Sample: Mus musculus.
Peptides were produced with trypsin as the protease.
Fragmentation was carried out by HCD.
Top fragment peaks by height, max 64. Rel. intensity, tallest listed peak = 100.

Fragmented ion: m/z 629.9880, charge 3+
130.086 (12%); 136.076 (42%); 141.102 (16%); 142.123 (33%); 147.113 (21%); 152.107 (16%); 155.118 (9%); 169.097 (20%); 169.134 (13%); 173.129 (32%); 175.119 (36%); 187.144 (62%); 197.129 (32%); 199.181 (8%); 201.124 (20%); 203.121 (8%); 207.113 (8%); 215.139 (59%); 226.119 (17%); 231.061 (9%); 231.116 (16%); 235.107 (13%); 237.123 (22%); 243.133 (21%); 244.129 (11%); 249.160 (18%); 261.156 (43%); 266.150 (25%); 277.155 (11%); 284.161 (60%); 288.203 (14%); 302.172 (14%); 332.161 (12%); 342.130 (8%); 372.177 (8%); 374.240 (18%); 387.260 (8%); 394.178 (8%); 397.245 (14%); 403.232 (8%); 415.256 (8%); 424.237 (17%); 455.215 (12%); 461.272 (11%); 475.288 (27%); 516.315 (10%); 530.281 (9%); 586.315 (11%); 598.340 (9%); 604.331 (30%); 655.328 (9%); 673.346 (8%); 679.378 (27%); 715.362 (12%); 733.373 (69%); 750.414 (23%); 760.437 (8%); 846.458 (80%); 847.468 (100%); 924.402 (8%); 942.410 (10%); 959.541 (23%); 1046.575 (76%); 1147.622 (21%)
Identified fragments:
* 847.468 = y7
* 136.076 = imm. Y
* 175.119 = y1
* 679.378 = y5
* 750.414 = y6
* 424.237 = y7++
* 332.161 = PAY internal
* 516.315 = y4
* 942.410 = b9
* 231.061 = b2
* 403.232 = y3
* 924.402 = b9-H2O
Top hit: DDEKTPQGAVPAYLLDR
Posterior probability: 0.99
Modifications: none
Elemental formula: C82H130N22O29
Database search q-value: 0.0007
Species: Mus musculus
Order not shown by the fragments: E3-A9, L15-D16